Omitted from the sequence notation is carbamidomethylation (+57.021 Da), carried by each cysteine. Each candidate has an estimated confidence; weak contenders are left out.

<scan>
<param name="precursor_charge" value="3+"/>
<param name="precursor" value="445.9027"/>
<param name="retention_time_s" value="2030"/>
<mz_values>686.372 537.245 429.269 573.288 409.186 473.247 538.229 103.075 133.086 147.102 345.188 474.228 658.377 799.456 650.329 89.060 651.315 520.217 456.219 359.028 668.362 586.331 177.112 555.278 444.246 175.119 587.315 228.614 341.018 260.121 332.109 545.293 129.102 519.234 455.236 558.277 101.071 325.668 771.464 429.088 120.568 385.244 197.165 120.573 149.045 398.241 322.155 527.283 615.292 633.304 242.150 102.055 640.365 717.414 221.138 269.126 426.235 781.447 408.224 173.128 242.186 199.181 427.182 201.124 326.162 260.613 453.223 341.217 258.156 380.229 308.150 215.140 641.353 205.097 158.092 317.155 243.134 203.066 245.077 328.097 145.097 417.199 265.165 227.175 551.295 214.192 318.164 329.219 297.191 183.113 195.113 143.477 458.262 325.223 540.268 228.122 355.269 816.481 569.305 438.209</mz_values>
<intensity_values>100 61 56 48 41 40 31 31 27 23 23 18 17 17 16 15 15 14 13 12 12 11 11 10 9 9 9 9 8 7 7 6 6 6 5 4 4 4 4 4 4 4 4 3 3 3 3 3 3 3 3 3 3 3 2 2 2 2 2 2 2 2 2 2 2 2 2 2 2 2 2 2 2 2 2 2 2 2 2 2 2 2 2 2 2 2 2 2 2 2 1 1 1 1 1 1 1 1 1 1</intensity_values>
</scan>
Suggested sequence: KLSDELLQSM(+15.99)R [near certain, 99%]
Calculated monoisotopic mass: 1334.6864 Da | Bond coverage: 9 of 10 | Source protein: Chromosome condensation protein dpy-27 (dpy-27, P48996) | Protein's organism: Caenorhabditis elegans | Residues whose order the peaks leave open: K1-L2
Peak annotations:
- 175.119: y(1)
- 322.155: y(2)
- 409.186: y(3)
- 205.097: y(3)(2+)
- 537.245: y(4)
- 269.126: y(4)(2+)
- 650.329: y(5)
- 325.668: y(5)(2+)
- 242.186: b(2)
- 329.219: b(3)
- 444.246: b(4)
- 573.288: b(5)
- 686.372: b(6)
- 799.456: b(7)
- 158.092: y(1)-NH3
- 258.156: y(2)-CH4SO
- 345.188: y(3)-CH4SO
- 473.247: y(4)-CH4SO
- 519.234: y(4)-H2O
- 520.217: y(4)-NH3
- 260.121: y(4)-H2O(2+)
- 260.613: y(4)-NH3(2+)
- 586.331: y(5)-CH4SO
- 633.304: y(5)-NH3
- 317.155: y(5)-NH3(2+)
- 426.235: b(4)-H2O
- 555.278: b(5)-H2O
- 668.362: b(6)-H2O
- 781.447: b(7)-H2O
- 214.192: a(2)
- 545.293: a(5)
- 658.377: a(6)
- 771.464: a(7)
- 173.128: internal-LS-CO
- 183.113: internal-LS-H2O
- 199.181: internal-LL-CO
- 201.124: internal-LS
- 203.066: internal-SD
- 215.140: internal-EL-CO
- 227.175: internal-LL
- 242.150: internal-LQ
- 243.134: internal-EL
- 245.077: internal-DE
- 332.109: internal-SDE
- 101.071: Imm-Q
- 102.055: Imm-E

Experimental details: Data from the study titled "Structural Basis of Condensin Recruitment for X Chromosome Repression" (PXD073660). Sample organism: Caenorhabditis elegans. Experimental condition: treatment: BS3 cross-linking; dose: 0.5 mM BS3; extract: in-gel trypsin digest of cross-linked bands. The sample was digested using trypsin. Measured on Orbitrap Ascend.